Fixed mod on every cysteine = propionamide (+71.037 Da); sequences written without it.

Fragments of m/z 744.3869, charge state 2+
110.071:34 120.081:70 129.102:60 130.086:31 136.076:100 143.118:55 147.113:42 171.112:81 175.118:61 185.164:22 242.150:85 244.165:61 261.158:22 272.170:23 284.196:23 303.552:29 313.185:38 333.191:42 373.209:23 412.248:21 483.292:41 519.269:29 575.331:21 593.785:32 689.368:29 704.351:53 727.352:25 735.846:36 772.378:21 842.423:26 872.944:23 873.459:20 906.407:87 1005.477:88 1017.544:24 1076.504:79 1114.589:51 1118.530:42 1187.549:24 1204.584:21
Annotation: {"y1-H2O": 129.10, "y1-NH3": 130.09, "a2": 143.12, "y1": 147.11, "b2": 171.11, "int LQ": 242.15, "b3": 284.20, "int LQA": 313.19, "y2": 333.19, "b5": 483.29, "y3": 519.27, "y10-H2O++": 593.79, "y5": 704.35, "y7": 906.41, "y8": 1005.48, "y9": 1076.50, "y10-NH3": 1187.55, "y10": 1204.58}
Proposed sequence: AVLQAVSDGQWWK (99%)
Mass error: +1.6 ppm | Matched intensity: 54% | Bonds covered: 9 of 12 | From protein: NBAS subunit of NRZ tethering complex (NBAS, A0A3Q1MF39) | Residues: 1204-1216 | Observed mass: 1486.759 Da

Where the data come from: The sample originates from Bos taurus. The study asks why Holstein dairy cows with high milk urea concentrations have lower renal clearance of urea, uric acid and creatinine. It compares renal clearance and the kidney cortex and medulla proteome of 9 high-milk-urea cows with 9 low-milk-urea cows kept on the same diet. Proteins were subjected to digestion with trypsin. MS instrument: Q Exactive HF.